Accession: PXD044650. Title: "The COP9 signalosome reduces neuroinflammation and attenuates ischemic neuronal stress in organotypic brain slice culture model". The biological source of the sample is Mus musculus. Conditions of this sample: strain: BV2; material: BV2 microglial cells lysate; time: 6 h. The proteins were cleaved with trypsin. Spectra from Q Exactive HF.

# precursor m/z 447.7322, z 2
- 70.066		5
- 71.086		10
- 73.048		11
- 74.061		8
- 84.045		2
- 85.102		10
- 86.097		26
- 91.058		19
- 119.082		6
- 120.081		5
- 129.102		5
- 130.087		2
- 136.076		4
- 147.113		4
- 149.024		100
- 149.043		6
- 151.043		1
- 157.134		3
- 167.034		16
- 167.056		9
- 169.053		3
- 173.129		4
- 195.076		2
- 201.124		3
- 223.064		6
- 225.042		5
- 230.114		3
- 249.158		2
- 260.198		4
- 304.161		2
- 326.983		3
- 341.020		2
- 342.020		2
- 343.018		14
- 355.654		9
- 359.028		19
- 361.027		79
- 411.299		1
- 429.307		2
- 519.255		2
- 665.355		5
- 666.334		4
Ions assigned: 147.113 y(1) +K | 260.198 y(2) +L | 665.355 y(5) +FEE | 230.114 b(2) +TQ | 129.102 y(1)-H2O | 130.087 y(1)-NH3 | 74.061 a(1) | 84.045 Imm-E-H2O | 86.097 Imm-L/I | 120.081 Imm-F
Proposed sequence: TQFEELK, more likely than not, 75%
Observed mass: 893.450 Da